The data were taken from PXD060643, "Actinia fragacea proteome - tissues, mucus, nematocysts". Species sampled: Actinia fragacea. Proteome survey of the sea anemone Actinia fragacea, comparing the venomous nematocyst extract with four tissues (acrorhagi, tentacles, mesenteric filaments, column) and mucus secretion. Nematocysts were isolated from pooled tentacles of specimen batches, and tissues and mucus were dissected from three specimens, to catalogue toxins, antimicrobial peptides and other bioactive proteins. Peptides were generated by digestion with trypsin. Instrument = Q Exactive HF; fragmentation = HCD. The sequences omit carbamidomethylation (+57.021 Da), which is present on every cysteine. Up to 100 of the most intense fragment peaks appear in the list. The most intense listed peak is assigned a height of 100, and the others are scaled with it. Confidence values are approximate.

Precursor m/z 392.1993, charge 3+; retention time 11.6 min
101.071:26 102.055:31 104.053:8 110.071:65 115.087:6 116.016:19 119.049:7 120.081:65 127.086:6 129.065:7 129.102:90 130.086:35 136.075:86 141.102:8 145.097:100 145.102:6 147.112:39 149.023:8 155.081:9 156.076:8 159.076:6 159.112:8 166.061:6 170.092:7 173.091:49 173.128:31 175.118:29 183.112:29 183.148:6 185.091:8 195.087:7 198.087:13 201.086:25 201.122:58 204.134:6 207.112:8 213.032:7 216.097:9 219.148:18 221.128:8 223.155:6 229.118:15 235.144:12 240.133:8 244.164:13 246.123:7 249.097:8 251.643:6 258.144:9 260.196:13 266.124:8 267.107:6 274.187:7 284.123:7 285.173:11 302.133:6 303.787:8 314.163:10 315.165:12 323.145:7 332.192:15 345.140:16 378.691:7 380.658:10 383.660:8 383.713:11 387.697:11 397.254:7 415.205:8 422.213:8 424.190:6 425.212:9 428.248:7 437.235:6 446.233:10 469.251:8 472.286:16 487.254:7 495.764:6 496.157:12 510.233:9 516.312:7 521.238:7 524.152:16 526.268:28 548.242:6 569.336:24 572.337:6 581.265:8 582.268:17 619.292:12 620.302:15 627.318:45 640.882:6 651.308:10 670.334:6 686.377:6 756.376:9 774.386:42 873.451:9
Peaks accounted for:
147.11  y1 +K
204.13  y2 +G
332.19  y3 +Q
469.25  y4 +H
526.27  y5 +G
627.32  y6 +T
314.16  y6++
774.39  y7 +F
387.70  y7++
873.45  y8 +V
437.24  y8++
173.09  b2 +TA
302.13  b3 +E
129.10  y1-H2O
130.09  y1-NH3
315.17  y3-NH3
756.38  y7-H2O
378.69  y7-H2O++
155.08  b2-H2O
284.12  b3-H2O
145.10  a2
323.15  internal-GHQ
424.19  internal-TGHQ
101.07  immonium Q
102.06  immonium E
110.07  immonium H
120.08  immonium F
Interpretation: TAEVFTGHQGK 0.99
Formula: C51H79N15O17; Theoretical neutral mass: 1173.5778 Da; Mass error: -1.5 ppm; Matched intensity: 46%; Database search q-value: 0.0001; Protein: ATP synthase subunit beta (LOC116305101, A0A6P8IV21); Position in protein: 498-508; Precursor neutral mass: 1173.576 Da; Peptide ends: one end was not made by the enzyme